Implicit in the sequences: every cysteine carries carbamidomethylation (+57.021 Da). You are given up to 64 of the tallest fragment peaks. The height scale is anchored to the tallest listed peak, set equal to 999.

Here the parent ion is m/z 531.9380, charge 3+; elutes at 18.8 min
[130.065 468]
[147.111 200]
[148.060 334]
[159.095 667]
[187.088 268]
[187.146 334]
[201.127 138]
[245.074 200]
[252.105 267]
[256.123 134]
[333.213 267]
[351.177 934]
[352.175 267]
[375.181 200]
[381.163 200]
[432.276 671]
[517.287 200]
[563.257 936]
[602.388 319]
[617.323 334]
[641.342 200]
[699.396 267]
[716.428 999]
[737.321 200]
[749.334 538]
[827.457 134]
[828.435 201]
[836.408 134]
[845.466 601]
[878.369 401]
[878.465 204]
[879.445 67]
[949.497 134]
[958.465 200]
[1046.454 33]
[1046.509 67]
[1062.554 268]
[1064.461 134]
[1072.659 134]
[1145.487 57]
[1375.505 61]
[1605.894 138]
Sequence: HNVPDWENAVVVSK (very high)
PTMs: none
Molecular formula: C71H108N20O22
Theoretical neutral mass: 1592.7947 Da
Matched intensity: 54%
Bonds covered: 9 of 13
Precursor neutral mass: 1592.792 Da
Assignments: 716.428 -> y7; 563.257 -> b5; 351.177 -> b3; 432.276 -> y4; 845.466 -> y8; 749.334 -> b6; 878.369 -> b7; 602.388 -> y6; 333.213 -> y3; 252.105 -> b2; 699.396 -> y7-17; 828.435 -> y8-17; 147.111 -> y1; 827.457 -> y8-18; 1145.487 -> b10-17

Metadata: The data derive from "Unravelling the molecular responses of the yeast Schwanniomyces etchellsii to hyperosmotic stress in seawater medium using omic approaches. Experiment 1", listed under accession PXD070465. Experimental condition: organism: Schwanniomyces etchellsii; strain: CECT 11406; material: yeast cells. Digestion protease: trypsin. Acquisition instrument: TripleTOF 6600+.